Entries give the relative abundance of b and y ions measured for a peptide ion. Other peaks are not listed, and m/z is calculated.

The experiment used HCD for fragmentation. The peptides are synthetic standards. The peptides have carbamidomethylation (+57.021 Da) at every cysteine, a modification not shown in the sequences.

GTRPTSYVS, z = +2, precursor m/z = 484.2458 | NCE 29
862.442 [160] b8;
763.373 [999] b7;
600.310 [130] b6;
513.278 [20] b5;
431.725 [80] b8^2+;
382.190 [100] b7^2+;
315.178 [40] b3;
205.118 [120] y2;
106.050 [120] y1

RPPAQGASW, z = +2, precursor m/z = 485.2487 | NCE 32
765.400 [999] b8;
678.368 [879] b7;
607.331 [380] b6;
550.310 [230] b5;
422.251 [140] b4;
383.204 [90] b8^2+;
339.688 [90] b7^2+;
304.169 [120] b6^2+;
292.129 [699] y2;
254.161 [80] b2;
205.097 [939] y1

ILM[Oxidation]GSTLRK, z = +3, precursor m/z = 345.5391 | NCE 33
808.435 [100] y7;
661.399 [999] y6;
604.378 [240] y5;
517.346 [260] y4;
461.263 [30] y8^2+;
416.298 [180] y3;
404.721 [160] y7^2+;
331.203 [90] y6^2+;
303.214 [90] y2;
302.692 [50] y5^2+;
259.176 [30] y4^2+;
227.175 [40] b2;
147.113 [110] y1

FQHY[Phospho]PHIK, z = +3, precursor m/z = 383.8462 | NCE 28
890.335 [40] b6;
737.338 [240] y5;
656.223 [90] b4;
494.309 [599] y4;
445.671 [200] b6^2+;
437.702 [999] y6^2+;
413.193 [260] b3;
397.256 [380] y3;
369.173 [90] y5^2+;
276.134 [180] b2;
260.197 [569] y2;
247.658 [80] y4^2+;
199.132 [20] y3^2+;
147.113 [769] y1

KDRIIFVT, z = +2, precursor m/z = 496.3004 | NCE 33
872.535 [300] b7;
863.499 [90] y7;
773.467 [999] b6;
748.472 [40] y6;
626.398 [420] b5;
513.314 [100] b4;
436.771 [450] b7^2+;
400.230 [80] b3;
387.237 [589] b6^2+;
313.703 [110] b5^2+;
244.129 [20] b2;
219.134 [150] y2;
120.066 [460] y1